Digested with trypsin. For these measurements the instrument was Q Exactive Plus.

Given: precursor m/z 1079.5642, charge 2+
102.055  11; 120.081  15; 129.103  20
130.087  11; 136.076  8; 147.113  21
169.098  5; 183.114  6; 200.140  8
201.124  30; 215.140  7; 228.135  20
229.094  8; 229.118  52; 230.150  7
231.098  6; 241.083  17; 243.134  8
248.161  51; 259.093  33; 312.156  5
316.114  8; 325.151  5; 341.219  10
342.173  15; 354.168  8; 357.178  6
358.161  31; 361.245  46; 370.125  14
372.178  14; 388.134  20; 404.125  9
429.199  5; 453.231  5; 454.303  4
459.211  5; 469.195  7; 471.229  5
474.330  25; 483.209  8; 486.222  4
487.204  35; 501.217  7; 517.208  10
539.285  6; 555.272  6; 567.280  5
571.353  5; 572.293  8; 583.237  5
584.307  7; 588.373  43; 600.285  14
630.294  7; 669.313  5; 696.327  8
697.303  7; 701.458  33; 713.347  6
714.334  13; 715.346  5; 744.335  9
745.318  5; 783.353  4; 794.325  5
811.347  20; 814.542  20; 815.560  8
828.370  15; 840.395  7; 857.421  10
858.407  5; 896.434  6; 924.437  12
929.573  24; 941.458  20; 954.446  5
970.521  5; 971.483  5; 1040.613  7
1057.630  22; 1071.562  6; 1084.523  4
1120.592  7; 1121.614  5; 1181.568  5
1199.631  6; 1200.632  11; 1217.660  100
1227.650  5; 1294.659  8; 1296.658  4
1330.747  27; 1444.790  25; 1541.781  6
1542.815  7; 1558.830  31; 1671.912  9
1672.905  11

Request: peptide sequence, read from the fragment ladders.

With a charge of 2+, the precursor at m/z 1079.5642 amounts to 2157.114 Da as a neutral molecule.

y series from the C-terminal end, starting value H2O + H+ (19.018):
y1 147.113: +128.095 = K
y2 248.161: +101.048 = T
y3 361.245: +113.084 = L/I
y4 474.330: +113.085 = L/I
y5 588.373: +114.043 = N
y6 701.458: +113.085 = L/I
y7 814.542: +113.084 = L/I
y8 929.573: +115.031 = D
y9 1057.630: +128.057 = Q
y10 1217.660: +160.030 = C(+57.02)
y11 1330.747: +113.087 = L/I
y12 1444.790: +114.043 = N
y13 1558.830: +114.040 = N
y14 1671.912: +113.082 = L/I
Remaining mass between the last y ion and MH+: 486.21 = a gap (residues unknown)

b series, reading in from the N-terminus, initial value a proton (1.007):
b2 229.118: +228.111 = a gap, perhaps D + L/I, or E + V, or M + P
b3 358.161: +129.043 = E
b4 487.204: +129.043 = E
b5 600.285: +113.081 = L/I
b6 714.334: +114.049 = N
b7 828.370: +114.036 = N
b8 941.458: +113.088 = L/I

Putting the steps together: [gap 228.111]EELNNLC[+57.0215]QDLLNLLTK. This is not a full sequence. Read L as L or I.

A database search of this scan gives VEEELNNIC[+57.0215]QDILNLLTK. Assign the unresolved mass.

VE accounts for the 228.111 gap (calc. 228.111).
The whole peptide comes to 2157.099 Da, against 2157.114 measured.

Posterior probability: 99%
Identified fragments: 147.113 y1 +K | 248.161 y2 +T | 361.245 y3 +L | 474.330 y4 +L | 588.373 y5 +N | 701.458 y6 +L | 814.542 y7 +I | 929.573 y8 +D | 1057.630 y9 +Q | 1217.660 y10 +C[+57.0215] | 1330.747 y11 +I | 1444.790 y12 +N | 1558.830 y13 +N | 1671.912 y14 +L | 229.118 b2 +VE | 358.161 b3 +E | 487.204 b4 +E | 600.285 b5 +L | 714.334 b6 +N | 828.370 b7 +N | 941.458 b8 +I | 129.103 y1-H2O | 130.087 y1-NH3 | 230.150 y2-H2O | 1200.632 y10-NH3 | 469.195 b4-H2O | 696.327 b6-H2O | 697.303 b6-NH3 | 811.347 b7-NH3 | 924.437 b8-NH3 | 201.124 a2 | 459.211 a4 | 572.293 a5 | 200.140 internal-LN-CO | 215.140 internal-LT | 228.135 internal-LN | 229.094 internal-NN | 231.098 internal-EE-CO | 241.083 internal-EE-H2O | 243.134 internal-EL | 259.093 internal-EE | 341.219 internal-ILN | 354.168 internal-EEL-H2O | 357.178 internal-ELN | 370.125 internal-EEE-H2O | 372.178 internal-EEL | 388.134 internal-EEE | 404.125 internal-C[+57.0215]QD | 454.303 internal-ILNL | 486.222 internal-EELN | 501.217 internal-EEEL | 517.208 internal-IC[+57.0215]QD | 102.055 immonium E | 1672.905 y14 isotope